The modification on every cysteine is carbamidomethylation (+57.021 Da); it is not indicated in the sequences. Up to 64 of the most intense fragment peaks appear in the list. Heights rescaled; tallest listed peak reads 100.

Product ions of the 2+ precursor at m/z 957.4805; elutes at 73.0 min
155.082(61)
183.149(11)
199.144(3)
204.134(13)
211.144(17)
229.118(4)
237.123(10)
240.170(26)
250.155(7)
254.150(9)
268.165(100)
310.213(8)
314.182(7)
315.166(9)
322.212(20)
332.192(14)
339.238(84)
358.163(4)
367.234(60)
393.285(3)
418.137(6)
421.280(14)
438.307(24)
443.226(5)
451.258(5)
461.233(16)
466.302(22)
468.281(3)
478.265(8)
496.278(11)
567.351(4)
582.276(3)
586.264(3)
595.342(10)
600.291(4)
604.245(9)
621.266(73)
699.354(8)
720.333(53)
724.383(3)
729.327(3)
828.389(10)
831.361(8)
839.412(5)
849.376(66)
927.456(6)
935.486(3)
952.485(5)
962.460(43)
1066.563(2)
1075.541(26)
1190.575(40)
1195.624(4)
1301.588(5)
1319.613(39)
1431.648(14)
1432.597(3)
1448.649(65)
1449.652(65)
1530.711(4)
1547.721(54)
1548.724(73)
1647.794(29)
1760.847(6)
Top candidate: GPLVVEEDLLEVCEQGK
P(correct): 99%
Modifications: only the fixed ones; Elemental formula: C82H136N20O30S; Calculated monoisotopic mass: 1912.9452 Da; Precursor error: +0.7 ppm; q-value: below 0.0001; Protein: D-3-phosphoglycerate dehydrogenase (SMACR_01573, A0A8S9A2F5); Protein positions: 294-310; Species: Sordaria macrospora; Observed mass: 1912.946 Da
Fragment matches: 268.165 b3, 339.238 a4, 621.266 y5, 1548.724 y13 M+1, 849.376 y7, 1449.652 y12 M+1, 1448.649 y12, 155.082 b2, 367.234 b4, 1547.721 y13, 720.333 y6, 962.460 y8, 1190.575 y10, 1319.613 y11, 240.170 a3, 1075.541 y9, 438.307 a5, 466.302 b5, 211.144 int. PL, 461.233 y4, 332.192 y3, 204.134 y2, 183.149 int. PL-CO, 595.342 b6, 315.166 y3-NH3, 604.245 y5-NH3, 310.213 int. PLV, 831.361 y7-H2O, 314.182 y3-H2O, 250.155 b3-H2O, 418.137 int. CEQ, 443.226 y4-H2O, 839.412 b8, 229.118 int. VE, 567.351 a6, 358.163 int. VEE, 1530.711 y13-NH3, 724.383 b7, 199.144 int. VV

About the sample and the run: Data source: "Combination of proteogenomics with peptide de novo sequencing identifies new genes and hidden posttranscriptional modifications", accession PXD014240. Sample species: Sordaria macrospora. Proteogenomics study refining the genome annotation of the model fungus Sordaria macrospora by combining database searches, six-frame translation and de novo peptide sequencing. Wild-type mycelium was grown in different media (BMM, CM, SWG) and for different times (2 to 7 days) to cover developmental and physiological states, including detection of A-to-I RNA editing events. Conditions of this sample: strain: R19027 (wild type); genotype: wild type; genome: PRJNA391581; material: mycelium; time: 7 days; medium: BMM liquid medium; method: trypsin digestion, pH 8. Proteins were proteolysed with trypsin.